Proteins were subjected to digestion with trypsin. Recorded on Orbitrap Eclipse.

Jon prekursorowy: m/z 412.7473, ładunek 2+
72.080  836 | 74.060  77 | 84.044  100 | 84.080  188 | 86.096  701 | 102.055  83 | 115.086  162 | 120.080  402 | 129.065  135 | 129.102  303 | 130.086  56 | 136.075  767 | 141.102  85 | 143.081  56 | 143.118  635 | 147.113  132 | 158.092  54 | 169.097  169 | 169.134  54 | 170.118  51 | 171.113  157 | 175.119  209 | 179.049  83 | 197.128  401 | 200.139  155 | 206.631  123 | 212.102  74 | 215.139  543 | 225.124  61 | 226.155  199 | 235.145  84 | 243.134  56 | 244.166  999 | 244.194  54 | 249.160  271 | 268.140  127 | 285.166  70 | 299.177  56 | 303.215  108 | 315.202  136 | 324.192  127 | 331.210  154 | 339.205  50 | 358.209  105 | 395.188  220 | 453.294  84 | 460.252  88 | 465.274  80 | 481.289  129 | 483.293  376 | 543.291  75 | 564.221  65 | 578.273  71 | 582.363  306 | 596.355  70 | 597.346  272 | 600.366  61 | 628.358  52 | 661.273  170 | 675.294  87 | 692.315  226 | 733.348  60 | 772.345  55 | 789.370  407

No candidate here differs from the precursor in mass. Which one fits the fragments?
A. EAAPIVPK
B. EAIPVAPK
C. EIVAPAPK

(C)
Number of matched b and y ions: 2 for A, 3 for B and 7 for C.

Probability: 99%
Annotation:
72.080 → immonium V
84.044 → immonium E-H2O
84.080 → immonium K-NH3
86.096 → immonium L/I
102.055 → a1+
129.102 → y1-H2O+
130.086 → y1-NH3+
147.113 → y1+
206.631 → y4++
215.139 → a2+
225.124 → b2-H2O+
226.155 → y2-H2O+
243.134 → b2+
244.166 → y2+
315.202 → y3+
324.192 → b3-H2O+
339.205 → int(VAPA)
483.293 → y5+
582.363 → y6+